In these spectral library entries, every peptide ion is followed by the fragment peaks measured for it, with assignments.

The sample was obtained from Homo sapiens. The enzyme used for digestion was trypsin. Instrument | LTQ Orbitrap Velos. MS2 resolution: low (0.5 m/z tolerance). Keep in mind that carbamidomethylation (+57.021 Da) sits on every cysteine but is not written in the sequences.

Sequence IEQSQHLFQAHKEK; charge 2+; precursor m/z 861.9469
269.16;4|304.39;13|327.35;3|386.28;6 (y3-H2O)
404.12;6 (y3)|420.44;7|423.23;8|434.27;5
448.34;3|457.18;5|458.37;6 (b4)|506.05;3
512.24;3|547.64;3|576.17;10|580.24;3
595.26;3 (y5-NH3)|610.30;5|612.29;13 (y5)|625.37;3
633.32;5|642.11;4|646.73;5|650.05;16
650.72;3|658.34;6|659.32;6|660.32;5
668.14;17|676.83;8 (y11 2+)|679.73;9|689.24;4
705.31;3 (b6-H2O)|708.42;3|716.17;6|723.13;39 (b6)
724.36;45 (b12 2+)|725.31;8|725.97;4|726.96;7
732.02;37 (y12-H2O 2+)|732.82;6|740.03;8|740.76;15 (y12 2+)
741.41;11|743.43;3|766.68;15|767.94;9
780.07;100 (b13-H2O 2+)|780.77;10|787.50;5|788.97;51 (b13 2+)
789.99;6|796.62;22|798.07;19|805.92;4
807.37;7|809.69;6|812.55;18|813.19;6
821.63;7|824.46;4|834.76;6|836.63;21
838.60;4|839.88;3|843.69;22|844.62;20
853.08;37 (parent-H2O 2+)|887.52;13 (y7)|929.45;5|966.32;7 (b8-NH3)
982.52;5 (y8-H2O)|983.52;12 (b8)|984.64;5 (b8 isotope)|1000.49;43 (y8)
1001.33;3 (y8 isotope)|1025.29;15|1026.39;4|1034.70;9
1069.31;5|1077.31;4|1111.44;16 (b9)|1112.47;3 (b9 isotope)
1114.06;3|1119.57;3 (y9-H2O)|1137.52;18 (y9)|1138.44;3 (y9 isotope)
1182.55;11 (b10)|1188.49;5|1189.51;4|1232.23;3
1234.14;5|1274.42;3|1275.94;3|1291.44;3
1292.43;3|1300.59;4|1319.45;30 (b11)|1320.91;10
Probability: 0.99

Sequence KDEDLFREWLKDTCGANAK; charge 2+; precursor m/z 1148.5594
460.32;4|488.24;5 (b4)|505.21;3|620.24;3 (y6)
633.20;3|703.37;4|704.37;7|721.26;47 (y7)
722.21;7 (y7 isotope)|748.20;3 (b6)|790.38;3|801.14;3
818.11;4|819.09;4|836.25;23 (y8)|837.21;3 (y8 isotope)
848.75;4|859.89;3|862.39;3|872.44;2
887.49;4|889.48;3|896.25;11|905.12;46 (y15 2+)
906.01;4|929.13;3|946.28;3 (y9-H2O)|953.36;4
954.18;5|962.40;13 (y16 2+)|963.07;20|964.41;12 (y9)
965.49;2 (y9 isotope)|973.64;4|976.32;3|982.99;8 (b16 2+)
983.61;4|1005.47;3 (a8)|1009.43;12|1010.29;3
1017.86;27 (y17-H2O 2+)|1018.58;32|1022.33;4|1027.12;100 (y17 2+)
1028.24;3|1031.91;4|1033.47;8 (b8)|1034.38;3 (b8 isotope)
1040.19;20 (b17 2+)|1049.61;4|1054.67;5|1057.70;4
1067.04;21|1075.64;67 (b18 2+ or y18-H2O 2+)|1076.42;26|1077.27;5
1078.20;3|1084.65;79 (y18 2+)|1085.57;13|1088.71;3
1089.75;4|1094.51;8|1095.79;3|1102.99;8
1103.67;7|1108.83;4|1117.42;6|1118.35;5
1119.03;6|1121.64;7|1122.39;5|1126.74;5
1130.84;73|1131.50;30|1132.30;4|1191.87;3
1217.49;6|1218.36;4|1219.35;11 (b9)|1220.36;4 (b9 isotope)
1263.65;11 (y11)|1314.50;3 (b10-H2O)|1332.52;18 (b10)|1333.63;7 (b10 isotope)
1460.53;27 (b11)|1461.54;21 (b11 isotope)|1462.59;4|1557.73;11 (b12-H2O)
1558.62;3|1559.49;3|1575.76;61 (b12)|1576.68;33 (b12 isotope)
1577.77;6|1659.52;3|1663.59;3|1745.64;2
1790.70;3|1791.90;3|1808.81;13 (y15)|1809.86;10 (y15 isotope)
Probability: 0.99

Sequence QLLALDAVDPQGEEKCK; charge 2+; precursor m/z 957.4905
307.16;8|336.83;4|338.15;4|409.04;10 (b4-NH3)
488.38;9 (y8 2+)|510.84;5|522.02;9 (b5-NH3)|522.66;5
523.33;2|525.24;6|529.62;4|541.10;2
564.33;7|565.57;4|567.11;2|585.24;5
630.72;23 (y11 2+)|631.47;11|636.28;8 (b6-H2O)|637.19;12 (b6-NH3)
638.15;2 (b6-NH3 isotope)|654.36;7|655.30;4|669.18;6
670.04;9|670.69;3|675.60;3|693.41;2
698.18;6|699.28;5|707.02;4|708.13;27 (b7-NH3)
709.13;7 (b7-NH3 isotope)|710.93;4|712.59;3|720.59;4
725.26;8 (b7)|736.41;3|739.69;5|744.49;4
750.32;11 (y6)|766.32;2|780.43;3|792.10;4
806.41;12 (b8-H2O)|807.14;34 (b8-NH3)|808.06;3 (b8-NH3 isotope)|824.24;5 (b8)
829.59;5|834.21;3|837.19;5|844.10;5
844.77;2|847.31;3|849.22;4|863.90;5
879.51;3|884.39;4|885.02;6|894.60;2
897.89;2|902.34;4|903.76;5|913.15;4
921.16;17 (b9-H2O)|922.31;9|923.32;6|939.28;99 (b9)
940.38;30 (b9 isotope)|941.24;8|948.96;17|975.25;100 (y8)
976.32;33 (y8 isotope)|1012.15;4|1032.66;2|1067.33;3
1072.30;5 (y9-H2O)|1090.20;29 (y9)|1091.46;11|1099.60;6
1113.56;2|1123.58;2|1162.62;4|1189.73;7
1222.01;2|1260.30;25 (y11)|1261.49;13 (y11 isotope)|1303.89;5
1310.91;6|1338.96;3|1375.25;11 (y12)|1472.50;5
1478.89;5|1479.72;2|1481.66;3|1559.51;3 (y14)
1560.31;9|1586.83;3|1589.30;3|1602.19;3
Probability: 0.99

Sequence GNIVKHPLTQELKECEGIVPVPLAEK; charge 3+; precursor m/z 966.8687
383.81;4|539.35;4|557.25;24 (y5)|558.25;3 (y5 isotope)
631.23;19 (b6-H2O)|632.21;3|665.79;7 (b12 2+)|729.80;5 (b13 2+)
743.27;2|753.26;43 (y7)|754.50;13|785.33;12 (y14 2+ or b14-H2O 2+)
786.14;4|794.30;4 (b14 2+)|794.98;3|796.51;2
803.52;4|829.13;3|833.17;3|841.37;6
842.02;6|852.26;23 (y8)|853.37;10 (y8 isotope)|872.32;4
874.70;6|875.38;3|877.03;3|882.01;5
883.73;3|891.03;7|910.04;4|919.75;3
921.02;4|929.59;3|930.57;9|931.48;9
932.15;4|936.84;5|939.22;35 (b16 2+)|940.02;24
940.81;3|941.83;4|943.38;3 (b9-NH3)|945.52;7
946.51;4|948.49;6 (y9-NH3)|949.50;4 (y9-NH3 isotope)|951.30;4
954.93;4|1016.14;4|1017.85;3|1020.73;3
1022.49;17 (y10)|1023.75;18|1024.53;22 (b18 2+)|1046.52;3
1048.21;4|1051.61;3|1059.59;4|1064.71;10 (b19-H2O 2+)
1065.59;5|1067.62;3|1073.75;100 (b19 2+)|1074.65;9
1077.08;6 (y19 2+)|1077.83;2|1111.99;3|1125.63;24 (y20 2+)
1126.43;9|1143.41;2|1151.16;3|1162.39;3
1163.20;6|1166.17;2|1171.74;35 (b21 2+)|1172.62;9
1185.18;19 (y21-H2O 2+)|1185.79;8|1187.42;4|1194.30;51 (y21 2+)
1195.14;10|1217.38;7|1258.46;13 (y22 2+)|1259.32;3
1276.79;6|1279.38;2|1287.66;4|1294.72;5
1311.59;10 (y12)|1312.68;4|1330.45;7|1331.67;8
1376.95;9 (b25 2+)|1377.69;4|1440.37;6|1441.94;3
1497.54;4|1498.56;4|1634.85;4|1762.77;3
Probability: 0.99

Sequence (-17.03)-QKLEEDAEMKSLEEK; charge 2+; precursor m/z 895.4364
258.08;9 (y2-H2O)|276.32;7 (y2)|334.97;17 (b3-H2O)|351.12;12
353.15;7 (b3)|387.07;5 (y3-H2O)|404.94;6 (y3)|436.09;6
440.14;7|462.26;7|463.38;7|464.41;6
466.18;5|482.29;12 (b4)|491.18;7|518.27;10 (y4)
575.30;7|587.38;12|593.14;21 (b5-H2O)|594.93;5
605.24;52 (y5)|611.25;13 (b5)|672.35;6|680.96;7
687.32;14|699.65;7|701.68;5|708.31;16 (b6-H2O)
709.18;7|710.39;11 (y12-H2O 2+)|715.58;15|718.39;13
719.34;28 (y12 2+)|726.18;36 (b6)|730.37;11|733.47;26 (y6)
757.54;6|766.94;8|775.65;27|776.31;37 (y13 2+)
779.43;7 (b7-H2O)|789.13;6|791.77;7|797.23;12 (b7)
804.59;6|808.88;12|813.28;13|822.33;29 (b14 2+)
829.24;6|831.34;43|832.11;9|838.05;5
843.48;8|844.26;8|846.11;7|846.83;8
857.14;6|858.84;11|864.40;78 (y7)|865.42;19 (y7 isotope)
868.50;7|876.55;16|877.56;55|886.26;34 (parent-H2O 2+)
886.92;6|926.29;28 (b8)|975.53;9|993.44;35 (y8)
994.33;7 (y8 isotope)|1006.90;5|1039.12;5|1045.29;11
1046.35;11 (y9-H2O)|1057.44;26 (b9)|1058.62;7 (b9 isotope)|1064.47;100 (y9)
1065.47;24 (y9 isotope)|1179.35;58 (y10)|1180.34;21 (y10 isotope)|1185.45;42 (b10)
1186.70;13|1236.99;6|1247.75;6|1272.39;7 (b11)
1273.31;7|1290.52;16 (y11-H2O)|1308.57;29 (y11)|1309.41;14 (y11 isotope)
1360.49;6|1365.83;7|1385.47;22 (b12)|1402.46;5
1437.14;14|1437.91;12|1496.69;11 (b13-H2O)|1514.55;73 (b13)
1515.57;28 (b13 isotope)|1643.53;27 (b14)|1644.34;9 (b14 isotope)|1661.93;8
Probability: 0.99

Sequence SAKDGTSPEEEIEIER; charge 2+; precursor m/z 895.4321
304.35;4|384.24;3 (b4-H2O)|400.19;2 (y3-NH3)|402.24;16 (b4)
417.29;6 (y3)|471.23;4|483.01;2|487.36;7
489.32;8|503.28;2|528.13;3|542.17;3 (b6-H2O)
546.35;8 (y4)|557.90;3|560.29;4 (b6)|578.21;4
611.36;5|629.27;11 (b7-H2O)|644.36;6|647.33;8 (b7)
657.23;4|659.58;7|695.92;6|698.19;2
702.17;3|716.30;8 (a8)|739.16;3|753.20;3
754.20;4|755.32;3|759.48;3|764.43;9
770.51;3|780.40;2|785.86;6|788.38;9 (y6)
789.24;10|790.41;4|798.40;3|801.30;3
807.73;12|811.11;3|816.28;34 (y14 2+)|816.95;21
819.62;6|820.54;3|828.86;8|829.55;3
831.10;4|837.92;38|840.39;4|843.55;3
846.39;6|851.76;5|857.17;4|863.05;2
864.93;6|866.92;4|868.76;6|871.20;3
873.22;5 (b9)|874.31;4 (b9 isotope)|877.26;24|877.90;28
886.22;21 (parent-H2O 2+)|886.94;4|917.53;5 (y7)|932.27;5
1002.32;2 (b10)|1003.46;8|1004.38;7|1018.76;3
1028.62;3|1114.72;2|1131.56;10 (b11)|1133.53;2
1143.49;100 (y9)|1144.60;15 (y9 isotope)|1146.26;3|1155.54;5
1230.43;44 (y10)|1231.59;8 (y10 isotope)|1244.09;4|1261.60;3
1331.64;10 (y11)|1332.67;3 (y11 isotope)|1370.52;4 (y12-H2O)|1373.38;8
1388.53;32 (y12)|1389.61;11 (y12 isotope)|1485.49;6|1486.54;4
1487.50;2|1502.64;3|1503.48;18 (y13)|1504.45;10 (y13 isotope)
1505.54;3|1571.52;3|1615.67;7 (b15)|1616.59;4 (b15 isotope)
Probability: 0.99